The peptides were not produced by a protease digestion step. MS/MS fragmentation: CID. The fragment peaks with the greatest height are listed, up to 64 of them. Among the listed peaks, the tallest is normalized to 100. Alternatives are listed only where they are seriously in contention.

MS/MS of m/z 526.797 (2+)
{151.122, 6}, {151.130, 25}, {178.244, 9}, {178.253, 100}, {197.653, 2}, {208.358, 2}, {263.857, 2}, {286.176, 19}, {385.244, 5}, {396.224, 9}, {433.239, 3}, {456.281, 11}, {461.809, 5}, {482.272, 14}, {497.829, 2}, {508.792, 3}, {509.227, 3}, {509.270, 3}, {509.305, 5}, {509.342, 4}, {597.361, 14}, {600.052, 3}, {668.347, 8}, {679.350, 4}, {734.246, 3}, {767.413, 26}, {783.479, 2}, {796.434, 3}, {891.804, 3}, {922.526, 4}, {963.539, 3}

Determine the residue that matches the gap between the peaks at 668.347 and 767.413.
A gap of 99.066 fits valine (V), residue mass 99.068.

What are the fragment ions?
y3 (286.18) | y4 (385.24) | y6 (679.35) | b5 (668.35) | b6 (767.41) | b8 (963.54)

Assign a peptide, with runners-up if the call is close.
* FLIFM(ox)VPVA (near certain)

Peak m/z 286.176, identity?
What appears at m/z 286.176 is y3, namely the last 3 residues (PVA), charge 1+.

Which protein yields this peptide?
Sideroflexin-2 (SFXN2, Q96NB2), residues 274 to 282.

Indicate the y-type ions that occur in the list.
y3, y4 and y6.

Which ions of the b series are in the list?
b5, b6 and b8.